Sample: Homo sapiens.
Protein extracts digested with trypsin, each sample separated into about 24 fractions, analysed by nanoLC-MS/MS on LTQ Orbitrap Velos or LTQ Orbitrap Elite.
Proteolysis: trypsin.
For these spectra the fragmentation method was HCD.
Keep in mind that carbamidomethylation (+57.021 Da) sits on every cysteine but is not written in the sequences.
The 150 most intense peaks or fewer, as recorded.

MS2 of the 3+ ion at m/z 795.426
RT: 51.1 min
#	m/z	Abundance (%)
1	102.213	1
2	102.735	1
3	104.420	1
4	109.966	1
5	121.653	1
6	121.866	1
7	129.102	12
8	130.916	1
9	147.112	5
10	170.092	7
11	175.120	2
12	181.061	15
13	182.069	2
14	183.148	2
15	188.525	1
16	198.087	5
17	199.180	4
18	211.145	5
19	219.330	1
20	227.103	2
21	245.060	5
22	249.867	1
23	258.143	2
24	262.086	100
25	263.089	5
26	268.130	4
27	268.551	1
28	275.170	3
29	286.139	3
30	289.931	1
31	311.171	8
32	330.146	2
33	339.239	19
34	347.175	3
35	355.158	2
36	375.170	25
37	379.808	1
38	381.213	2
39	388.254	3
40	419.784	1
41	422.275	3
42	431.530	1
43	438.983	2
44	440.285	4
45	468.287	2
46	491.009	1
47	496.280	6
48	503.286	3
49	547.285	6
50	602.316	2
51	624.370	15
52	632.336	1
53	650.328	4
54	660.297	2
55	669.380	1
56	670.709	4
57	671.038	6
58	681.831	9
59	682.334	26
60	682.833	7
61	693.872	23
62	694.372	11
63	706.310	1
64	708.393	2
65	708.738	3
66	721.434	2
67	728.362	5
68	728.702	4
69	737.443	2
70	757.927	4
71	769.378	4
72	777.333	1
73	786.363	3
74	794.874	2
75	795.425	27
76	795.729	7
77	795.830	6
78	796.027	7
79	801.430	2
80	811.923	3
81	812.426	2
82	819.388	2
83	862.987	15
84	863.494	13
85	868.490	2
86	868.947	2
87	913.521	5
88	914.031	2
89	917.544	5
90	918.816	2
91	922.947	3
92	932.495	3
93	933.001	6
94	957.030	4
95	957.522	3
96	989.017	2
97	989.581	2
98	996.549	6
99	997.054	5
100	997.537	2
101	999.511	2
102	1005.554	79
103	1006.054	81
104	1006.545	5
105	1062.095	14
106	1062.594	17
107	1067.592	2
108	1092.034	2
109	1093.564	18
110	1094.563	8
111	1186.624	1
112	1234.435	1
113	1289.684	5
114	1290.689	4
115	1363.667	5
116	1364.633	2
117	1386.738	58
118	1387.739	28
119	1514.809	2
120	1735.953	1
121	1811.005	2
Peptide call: NM(ox)LPSTPLKPPVPNLHEDIQK
Assignment confidence: high
Elemental formula: C106H174N28O32S; Theoretical neutral mass: 2383.2570 Da; Protein match: Protein transport protein Sec24A (SEC24A, O95486); Organism: Homo sapiens; Observed mass: 2383.256 Da; Order not shown by the fragments: N1-M2, P7-L8, P11-V12, P13-L15, H16-E17
Peaks accounted for: y1-H2O = 129.102, y1 = 147.112, LP-CO internal = 183.148, b2-CH4SO = 198.087, LP internal = 211.145, b2-NH3 = 245.060, y2-NH3 = 258.143, b2 = 262.086, b2 13C = 263.089, PST-H2O internal = 268.130, y2 = 275.170, PST internal = 286.139, b3-CH4SO = 311.171, PLK internal = 339.239, a3 = 347.175, b3 = 375.170, y3 = 388.254, KPPV internal = 422.275, TPLK internal = 440.285, PSTPL internal = 496.280, y4 = 503.286, y9++ = 547.285, PSTPLK internal = 624.370, b6 = 660.297, y18+++ = 670.709, y18+++ 13C = 671.038, y12++ = 693.872, y12++ 13C = 694.372, y13++ = 757.927, y6 = 769.378, precursor+++ = 795.425, y15++ = 862.987, y15++ 13C = 863.494, y16++ = 913.521, b17-H2O++ = 932.495, b17-H2O++ 13C = 933.001, y17++ = 957.030, y18-H2O++ = 996.549, y18-H2O++ 13C = 997.054, y18++ = 1005.554, y18++ 13C = 1006.054, y19++ = 1062.095, y19++ 13C = 1062.594, y9 = 1093.564, y9 13C = 1094.563, y11 = 1289.684, y11 13C = 1290.689, y12 = 1386.738, y12 13C = 1387.739